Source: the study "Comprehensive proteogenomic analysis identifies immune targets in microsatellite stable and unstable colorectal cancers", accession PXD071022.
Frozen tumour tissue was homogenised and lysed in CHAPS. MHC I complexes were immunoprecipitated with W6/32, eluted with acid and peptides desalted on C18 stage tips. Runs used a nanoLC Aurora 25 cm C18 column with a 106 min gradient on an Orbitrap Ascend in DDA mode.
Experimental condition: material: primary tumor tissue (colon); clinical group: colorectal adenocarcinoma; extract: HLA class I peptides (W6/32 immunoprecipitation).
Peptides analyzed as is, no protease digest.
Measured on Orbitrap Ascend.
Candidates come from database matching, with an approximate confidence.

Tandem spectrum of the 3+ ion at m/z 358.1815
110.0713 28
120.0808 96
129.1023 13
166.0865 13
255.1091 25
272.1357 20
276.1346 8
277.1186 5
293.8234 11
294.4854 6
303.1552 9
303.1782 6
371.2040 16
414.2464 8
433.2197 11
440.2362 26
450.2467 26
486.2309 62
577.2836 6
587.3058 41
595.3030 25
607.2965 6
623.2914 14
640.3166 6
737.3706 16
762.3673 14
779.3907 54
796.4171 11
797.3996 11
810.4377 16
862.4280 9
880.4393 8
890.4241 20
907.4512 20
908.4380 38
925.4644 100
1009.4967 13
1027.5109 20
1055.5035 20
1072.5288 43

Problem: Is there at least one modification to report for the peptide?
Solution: No, nothing to report.

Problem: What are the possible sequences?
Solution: DRVDHRQF
Confidence in the match: almost certain

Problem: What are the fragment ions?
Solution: 166.0865 = y1, 450.2467 = y3, 587.3058 = y4, 272.1357 = b2, 371.2040 = b3, 486.2309 = b4, 623.2914 = b5, 779.3907 = b6, 907.4512 = b7, 276.1346 = y2-H2O, 277.1186 = y2-NH3, 433.2197 = y3-NH3, 255.1091 = b2-NH3, 762.3673 = b6-NH3, 890.4241 = b7-NH3, 1072.5288 = parent, 110.0713 = Imm-H, 120.0808 = Imm-F